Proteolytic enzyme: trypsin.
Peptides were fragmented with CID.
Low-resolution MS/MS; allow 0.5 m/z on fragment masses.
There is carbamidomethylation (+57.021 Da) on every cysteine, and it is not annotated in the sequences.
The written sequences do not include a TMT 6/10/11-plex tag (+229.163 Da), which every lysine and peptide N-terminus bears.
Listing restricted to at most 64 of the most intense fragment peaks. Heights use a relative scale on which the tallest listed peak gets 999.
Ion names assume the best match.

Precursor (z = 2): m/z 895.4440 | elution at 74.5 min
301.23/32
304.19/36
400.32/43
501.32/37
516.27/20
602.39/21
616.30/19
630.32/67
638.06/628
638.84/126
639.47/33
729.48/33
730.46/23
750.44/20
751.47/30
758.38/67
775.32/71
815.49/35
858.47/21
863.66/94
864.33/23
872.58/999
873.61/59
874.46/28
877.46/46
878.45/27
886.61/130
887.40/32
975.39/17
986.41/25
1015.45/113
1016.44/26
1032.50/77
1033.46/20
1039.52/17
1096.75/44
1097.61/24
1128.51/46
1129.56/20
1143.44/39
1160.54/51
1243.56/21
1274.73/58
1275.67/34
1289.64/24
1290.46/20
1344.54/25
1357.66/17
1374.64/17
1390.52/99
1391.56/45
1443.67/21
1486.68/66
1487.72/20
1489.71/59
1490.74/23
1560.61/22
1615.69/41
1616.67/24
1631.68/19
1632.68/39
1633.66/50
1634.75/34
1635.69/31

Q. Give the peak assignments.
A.
y2 +ER	304.19
y6	775.32
y8 +AE	975.39
y9 +G	1032.50
y10 +Q	1160.54
y11 +E	1289.64
y12 +T	1390.52
y13 +V	1489.71
b1 +A	301.23
b2 +V	400.32
b3 +T	501.32
b4 +E	630.32
b5 +Q	758.38
b6 +G	815.49
b8 +AE	1015.45
b9 +L	1128.51
b10 +S(fo)	1243.56
b11 +N	1357.66
b12 +E	1486.68
b13 +E	1615.69
y10-NH3	1143.44
a4	602.39
a7	858.47
p-H2O²⁺	886.61
b8 isotope	1016.44
y9 isotope	1033.46
b9 isotope	1129.56
y11 isotope	1290.46
y12 isotope	1391.56
b12 isotope	1487.72
y13 isotope	1490.74
b13 isotope	1616.67

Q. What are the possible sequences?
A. AVTEQGAELS(fo)NEER
Reliability: 90%